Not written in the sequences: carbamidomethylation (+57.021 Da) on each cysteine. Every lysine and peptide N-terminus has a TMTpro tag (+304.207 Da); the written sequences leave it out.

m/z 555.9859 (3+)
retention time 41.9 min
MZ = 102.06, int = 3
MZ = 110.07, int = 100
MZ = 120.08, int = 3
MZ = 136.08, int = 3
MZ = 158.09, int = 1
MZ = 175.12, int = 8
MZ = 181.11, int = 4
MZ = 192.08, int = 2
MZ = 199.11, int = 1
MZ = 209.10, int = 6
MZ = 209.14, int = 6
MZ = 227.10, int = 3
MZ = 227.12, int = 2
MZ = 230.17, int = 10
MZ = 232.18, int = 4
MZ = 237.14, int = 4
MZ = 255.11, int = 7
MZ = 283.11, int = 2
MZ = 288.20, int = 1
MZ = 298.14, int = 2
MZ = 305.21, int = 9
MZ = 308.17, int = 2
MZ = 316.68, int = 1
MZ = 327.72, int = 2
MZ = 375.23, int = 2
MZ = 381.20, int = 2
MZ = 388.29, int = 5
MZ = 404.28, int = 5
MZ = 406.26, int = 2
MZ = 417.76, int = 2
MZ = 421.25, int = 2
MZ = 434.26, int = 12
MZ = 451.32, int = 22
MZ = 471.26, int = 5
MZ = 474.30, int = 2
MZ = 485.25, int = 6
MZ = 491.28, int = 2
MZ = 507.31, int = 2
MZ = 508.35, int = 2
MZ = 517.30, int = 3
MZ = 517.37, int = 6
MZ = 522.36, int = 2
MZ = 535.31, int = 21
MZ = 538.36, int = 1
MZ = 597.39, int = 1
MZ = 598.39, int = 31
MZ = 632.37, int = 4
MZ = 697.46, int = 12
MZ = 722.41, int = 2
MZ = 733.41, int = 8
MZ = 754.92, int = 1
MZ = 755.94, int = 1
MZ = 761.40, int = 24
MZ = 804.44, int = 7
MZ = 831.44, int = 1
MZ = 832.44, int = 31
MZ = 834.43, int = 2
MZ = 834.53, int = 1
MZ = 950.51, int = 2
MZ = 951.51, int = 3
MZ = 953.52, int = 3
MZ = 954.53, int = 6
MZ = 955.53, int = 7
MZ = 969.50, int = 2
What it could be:
#1 ETPEAHVFK (very high, 99%)
Modified residues: only the fixed ones | Backbone bonds with an ion: 7 of 8 | Order taken from the database: P3-E4
Explained peaks: 110.07 H immonium; 832.44 b_5; 598.39 y_2; 761.40 b_4; 451.32 y_1; 535.31 b_2; 434.26 b_1; 697.46 y_3; 305.21 intact tag; 804.44 a_5; 209.10 internal AH; 209.14 internal HV-CO; 485.25 b_6++; 181.11 internal AH-CO; 237.14 internal HV; 120.08 F immonium; 102.06 E immonium; 227.10 internal PE; 517.30 b_2-H2O; 298.14 internal PEA; 406.26 a_1; 507.31 a_2; 308.17 internal AHV; 969.50 b_6; 417.76 y_4++; 199.11 internal TP

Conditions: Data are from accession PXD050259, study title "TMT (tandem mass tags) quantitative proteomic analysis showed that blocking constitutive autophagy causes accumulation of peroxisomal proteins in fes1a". The sample material stems from Arabidopsis thaliana. Sample details: material: seedlings; medium: MS solid medium. Enzyme: trypsin. How were the spectra acquired? On Q Exactive HF, using HCD.